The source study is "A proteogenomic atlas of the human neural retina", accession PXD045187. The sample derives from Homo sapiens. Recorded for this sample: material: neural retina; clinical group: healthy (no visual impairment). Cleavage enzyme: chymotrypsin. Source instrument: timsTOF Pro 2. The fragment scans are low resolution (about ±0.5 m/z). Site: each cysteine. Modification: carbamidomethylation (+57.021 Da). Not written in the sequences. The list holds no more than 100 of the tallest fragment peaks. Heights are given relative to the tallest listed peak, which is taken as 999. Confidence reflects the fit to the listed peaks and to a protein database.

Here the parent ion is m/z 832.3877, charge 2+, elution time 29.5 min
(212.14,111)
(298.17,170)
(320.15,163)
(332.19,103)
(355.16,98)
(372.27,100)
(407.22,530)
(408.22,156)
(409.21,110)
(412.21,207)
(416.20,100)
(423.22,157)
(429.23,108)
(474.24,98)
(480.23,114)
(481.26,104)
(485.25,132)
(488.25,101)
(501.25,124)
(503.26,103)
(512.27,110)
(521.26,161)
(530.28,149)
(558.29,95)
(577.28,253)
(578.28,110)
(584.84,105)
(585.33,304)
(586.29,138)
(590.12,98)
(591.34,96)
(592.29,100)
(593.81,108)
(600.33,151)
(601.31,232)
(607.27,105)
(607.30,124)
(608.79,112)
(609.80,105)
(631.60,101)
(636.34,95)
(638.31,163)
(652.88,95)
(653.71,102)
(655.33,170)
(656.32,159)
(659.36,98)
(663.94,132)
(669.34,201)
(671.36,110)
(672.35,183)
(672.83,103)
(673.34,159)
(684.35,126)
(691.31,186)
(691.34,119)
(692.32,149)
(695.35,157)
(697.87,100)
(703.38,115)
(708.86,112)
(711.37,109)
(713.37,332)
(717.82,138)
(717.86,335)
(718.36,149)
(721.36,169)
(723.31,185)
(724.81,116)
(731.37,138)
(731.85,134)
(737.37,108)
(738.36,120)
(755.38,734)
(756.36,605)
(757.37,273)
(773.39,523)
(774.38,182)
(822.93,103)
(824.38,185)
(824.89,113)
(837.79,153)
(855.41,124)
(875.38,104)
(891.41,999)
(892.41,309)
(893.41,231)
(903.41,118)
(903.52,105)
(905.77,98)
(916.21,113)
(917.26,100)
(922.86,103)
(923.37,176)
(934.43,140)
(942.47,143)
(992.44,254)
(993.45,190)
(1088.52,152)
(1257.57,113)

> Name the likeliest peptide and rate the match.
#1 NLSNTAATPAMANPSGF (0.99)

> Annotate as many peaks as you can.
891.41: y9, 755.38: b8-H2O, 407.22: y4, 773.39: b8, 892.41: y9 M+1, 992.44: y10, 601.31: b6, 412.21: b4-NH3, 993.45: y10 M+1, 723.31: y7, 672.35: b7, 774.38: b8 M+1, 298.17: b3-NH3, 655.33: b7-NH3, 521.26: y5, 408.22: y4 M+1, 530.28: b5, 1257.57: b13, 512.27: b5-H2O, 429.23: b4, 503.26: y5-H2O, 592.29: y6

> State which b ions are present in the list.
b4, b5, b6, b7, b8 and b13.

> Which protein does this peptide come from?
Nuclear pore glycoprotein p62 (NUP62, P37198), residues 98 to 114.

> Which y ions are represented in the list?
y4, y5, y6, y7, y9 and y10.